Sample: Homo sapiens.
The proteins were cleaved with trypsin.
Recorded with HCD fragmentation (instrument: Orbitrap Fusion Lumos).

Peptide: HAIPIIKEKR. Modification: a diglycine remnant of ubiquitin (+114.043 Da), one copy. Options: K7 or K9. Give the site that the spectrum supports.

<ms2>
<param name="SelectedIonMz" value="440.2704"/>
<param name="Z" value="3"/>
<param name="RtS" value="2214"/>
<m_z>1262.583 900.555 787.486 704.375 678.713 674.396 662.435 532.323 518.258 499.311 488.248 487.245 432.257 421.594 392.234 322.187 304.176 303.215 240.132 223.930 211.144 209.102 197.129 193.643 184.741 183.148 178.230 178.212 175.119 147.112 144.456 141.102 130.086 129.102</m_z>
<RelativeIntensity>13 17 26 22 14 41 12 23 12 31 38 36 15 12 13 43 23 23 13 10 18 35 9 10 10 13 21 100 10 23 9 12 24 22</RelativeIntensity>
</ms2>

It is on K7, making the peptide HAIPIIK(gg)EKR. Putting the modification on K7 matches y2+ at 303.215 and y3+ at 432.257; putting it on K9 does not.

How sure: very strong
Assigned peaks: 175.119 -> y1+ | 303.215 -> y2+ | 432.257 -> y3+ | 674.396 -> y4+ | 787.486 -> y5+ | 900.555 -> y6+ | 499.311 -> y7++ | 209.102 -> b2+ | 322.187 -> b3+ | 532.323 -> b5+ | 304.176 -> b3-H2O+